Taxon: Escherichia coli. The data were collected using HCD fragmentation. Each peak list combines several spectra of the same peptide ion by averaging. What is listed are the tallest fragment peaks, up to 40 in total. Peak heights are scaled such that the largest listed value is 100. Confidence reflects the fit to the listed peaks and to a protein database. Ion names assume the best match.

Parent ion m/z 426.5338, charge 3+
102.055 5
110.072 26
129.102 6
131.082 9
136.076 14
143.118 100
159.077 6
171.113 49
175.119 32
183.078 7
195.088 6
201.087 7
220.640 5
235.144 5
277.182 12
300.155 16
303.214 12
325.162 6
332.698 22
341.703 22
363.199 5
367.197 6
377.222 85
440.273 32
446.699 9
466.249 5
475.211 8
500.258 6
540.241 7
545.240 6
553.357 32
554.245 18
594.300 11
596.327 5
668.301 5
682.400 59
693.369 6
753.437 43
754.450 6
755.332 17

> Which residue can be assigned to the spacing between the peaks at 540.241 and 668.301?
The residue mass of glutamine (Q) is 128.059, which matches the gap of 128.060.

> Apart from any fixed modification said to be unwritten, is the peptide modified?
Yes, it bears deamidation on N9.

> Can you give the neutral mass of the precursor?
1276.580 Da; that is (m/z − 1.00728) times 3.

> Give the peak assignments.
175.119 (y1 +R), 540.241 (y4 +N[+0.9840]SY), 668.301 (y5 +Q), 755.332 (y6 +S), 446.699 (y7++ +H), 475.211 (y8++ +G), 554.245 (y10++ +SA), 171.113 (b2 +GI), 545.240 (y10-H2O++), 143.118 (a2), 110.072 (immonium H), 136.076 (immonium Y)

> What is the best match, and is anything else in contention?
GISAGHSQN[+0.9840]SYR
ID confidence: 0.99

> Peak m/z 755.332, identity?
The annotation at m/z 755.332 is y6, which stands for the last 6 residues (SQNSYR), charge 1+.

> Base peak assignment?
What appears at m/z 143.118 is a2, namely the first 2 residues (GI), charge 1+, minus CO.